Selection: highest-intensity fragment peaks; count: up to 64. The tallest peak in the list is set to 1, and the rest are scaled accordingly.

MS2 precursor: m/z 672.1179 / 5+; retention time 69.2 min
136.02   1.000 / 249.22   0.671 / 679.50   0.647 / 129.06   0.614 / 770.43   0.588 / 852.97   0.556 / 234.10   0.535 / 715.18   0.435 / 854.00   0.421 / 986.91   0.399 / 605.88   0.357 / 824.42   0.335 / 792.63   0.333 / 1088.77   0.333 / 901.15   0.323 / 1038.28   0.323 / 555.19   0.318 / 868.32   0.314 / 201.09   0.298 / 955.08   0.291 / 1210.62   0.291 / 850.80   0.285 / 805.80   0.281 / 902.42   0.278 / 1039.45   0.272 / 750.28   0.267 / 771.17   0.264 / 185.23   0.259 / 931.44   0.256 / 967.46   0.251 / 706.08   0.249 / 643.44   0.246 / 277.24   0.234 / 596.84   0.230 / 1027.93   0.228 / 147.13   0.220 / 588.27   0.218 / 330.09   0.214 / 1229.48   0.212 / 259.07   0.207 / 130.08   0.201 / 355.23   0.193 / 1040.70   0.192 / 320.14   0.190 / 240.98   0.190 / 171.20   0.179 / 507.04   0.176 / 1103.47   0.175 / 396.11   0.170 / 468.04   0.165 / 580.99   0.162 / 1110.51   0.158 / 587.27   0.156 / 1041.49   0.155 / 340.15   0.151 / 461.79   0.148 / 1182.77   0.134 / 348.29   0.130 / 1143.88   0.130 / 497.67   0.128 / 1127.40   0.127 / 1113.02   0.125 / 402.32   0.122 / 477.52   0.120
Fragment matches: {"147.13": "y1 +K", "234.10": "y2 +S", "868.32": "y7", "967.46": "y8 +V", "1038.28": "y9 +A", "555.19": "y10 2+ +A", "1210.62": "y11 +T", "605.88": "y11 2+", "706.08": "y13 2+ +AE", "770.43": "y14 2+ +E", "986.91": "y18 2+", "277.24": "b2 +LY", "348.29": "b3 +A", "852.97": "b15 2+", "750.28": "b20 3+", "129.06": "y1-H2O", "259.07": "b2-H2O", "330.09": "b3-H2O", "249.22": "a2", "320.14": "a3", "588.27": "a5", "902.42": "a8", "136.02": "immonium Y", "1039.45": "y9 isotope"}
Call: LYAMHQEGNKNVGFDIEAETAAVKDMMESK
P(correct): 0.99
Mass error: +0.2 ppm; Explained intensity: 49%

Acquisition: The sample analysed here came from Xenopus laevis. Proteolysis was carried out with trypsin. Mass spectrometer Orbitrap Fusion, fragmentation HCD. Low-resolution MS/MS; allow 0.5 m/z on fragment masses.